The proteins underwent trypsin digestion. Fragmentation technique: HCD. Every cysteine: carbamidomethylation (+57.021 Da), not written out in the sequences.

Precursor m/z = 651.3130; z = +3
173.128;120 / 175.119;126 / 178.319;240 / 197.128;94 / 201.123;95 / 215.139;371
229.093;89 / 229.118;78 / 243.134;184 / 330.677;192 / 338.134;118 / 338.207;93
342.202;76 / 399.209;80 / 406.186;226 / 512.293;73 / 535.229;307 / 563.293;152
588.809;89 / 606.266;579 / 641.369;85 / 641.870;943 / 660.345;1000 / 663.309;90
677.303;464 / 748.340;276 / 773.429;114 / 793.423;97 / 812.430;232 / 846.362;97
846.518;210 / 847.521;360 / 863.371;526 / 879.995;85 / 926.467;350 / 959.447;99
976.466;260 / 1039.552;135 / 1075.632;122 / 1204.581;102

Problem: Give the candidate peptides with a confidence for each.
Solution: LGSNYQAELLDAAAEACR
ID confidence: secure

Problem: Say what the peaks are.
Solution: y1 at 175.119 | y3 at 406.186 | y4 at 535.229 | y5 at 606.266 | y6 at 677.303 | y7 at 748.340 | y8 at 863.371 | b6 at 663.309 | b9 at 976.466 | b11 at 1204.581 | b8-NH3 at 846.362 | b9-NH3 at 959.447 | int. LLD at 342.202

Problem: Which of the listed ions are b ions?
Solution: b6, b9 and b11.